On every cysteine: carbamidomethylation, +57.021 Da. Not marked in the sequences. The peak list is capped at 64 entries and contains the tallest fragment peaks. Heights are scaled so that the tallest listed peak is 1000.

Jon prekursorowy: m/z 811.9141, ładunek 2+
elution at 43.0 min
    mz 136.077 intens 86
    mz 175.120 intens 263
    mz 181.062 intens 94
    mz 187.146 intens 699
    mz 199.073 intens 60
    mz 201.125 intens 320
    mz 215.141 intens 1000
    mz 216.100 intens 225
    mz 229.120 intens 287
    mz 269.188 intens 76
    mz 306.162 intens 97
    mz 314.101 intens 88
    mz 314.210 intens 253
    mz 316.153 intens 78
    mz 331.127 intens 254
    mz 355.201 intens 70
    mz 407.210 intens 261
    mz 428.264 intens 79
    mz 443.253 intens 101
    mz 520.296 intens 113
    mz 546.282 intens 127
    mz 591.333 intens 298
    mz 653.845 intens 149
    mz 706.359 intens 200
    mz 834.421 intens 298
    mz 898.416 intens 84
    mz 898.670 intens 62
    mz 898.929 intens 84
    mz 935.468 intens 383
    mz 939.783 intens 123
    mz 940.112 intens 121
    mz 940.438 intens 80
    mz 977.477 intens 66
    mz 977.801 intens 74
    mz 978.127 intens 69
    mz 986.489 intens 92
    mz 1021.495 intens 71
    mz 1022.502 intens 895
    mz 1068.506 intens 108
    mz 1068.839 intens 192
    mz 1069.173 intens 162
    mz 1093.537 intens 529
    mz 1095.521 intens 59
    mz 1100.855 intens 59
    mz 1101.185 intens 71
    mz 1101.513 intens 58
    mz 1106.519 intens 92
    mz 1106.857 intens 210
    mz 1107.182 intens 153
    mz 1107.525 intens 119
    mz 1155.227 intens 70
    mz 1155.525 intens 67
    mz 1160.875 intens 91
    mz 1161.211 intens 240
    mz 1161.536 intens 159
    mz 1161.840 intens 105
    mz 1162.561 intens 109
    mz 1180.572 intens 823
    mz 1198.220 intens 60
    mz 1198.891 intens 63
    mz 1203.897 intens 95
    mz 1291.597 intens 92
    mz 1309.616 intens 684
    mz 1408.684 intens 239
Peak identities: 175.120 = y1 +R; 306.162 = y2 +M; 407.210 = y3 +T; 520.296 = y4 +L; 591.333 = y5 +A; 706.359 = y6 +D; 834.421 = y7 +Q; 935.468 = y8 +T; 1022.502 = y9 +S; 1093.537 = y10 +A; 1180.572 = y11 +S; 1309.616 = y12 +E; 1408.684 = y13 +V; 215.141 = b2 +TL; 314.210 = b3 +V; 443.253 = b4 +E; 1162.561 = y11-H2O; 1291.597 = y12-H2O; 187.146 = a2; 201.125 = int VE-CO; 229.120 = int VE; 316.153 = int VES
Ranked matches:
1. TLVESASTQDALTMR | 0.99
Modifications: none; Precursor error: +9.6 ppm; Organism: Homo sapiens; Precursor neutral mass: 1621.814 Da; Order not shown by the fragments: T1-L2

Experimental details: Source species: Homo sapiens. Fragmentation | HCD.